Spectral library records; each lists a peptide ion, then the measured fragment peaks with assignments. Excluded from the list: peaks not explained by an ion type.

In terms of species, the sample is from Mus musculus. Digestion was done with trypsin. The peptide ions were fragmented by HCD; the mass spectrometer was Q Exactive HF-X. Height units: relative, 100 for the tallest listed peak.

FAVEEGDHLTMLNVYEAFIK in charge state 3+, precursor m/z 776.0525
191.1181 = 76.48 (a2)
219.1124 = 100.00 (b2)
260.1972 = 19.79 (y2)
407.2632 = 27.57 (y3)
478.3059 = 29.13 (y4)
607.3475 = 23.74 (y5)
770.4076 = 63.40 (y6)
869.4680 = 19.93 (y7)
940.4647 = 24.36 (y16++)
983.5139 = 36.00 (y8)
998.4460 = 21.55 (b9)
1004.9824 = 26.30 (y17++)
1054.5237 = 38.40 (y18++)
1227.6216 = 26.87 (y10)
1328.6709 = 31.84 (y11)
Chance of being right: 99%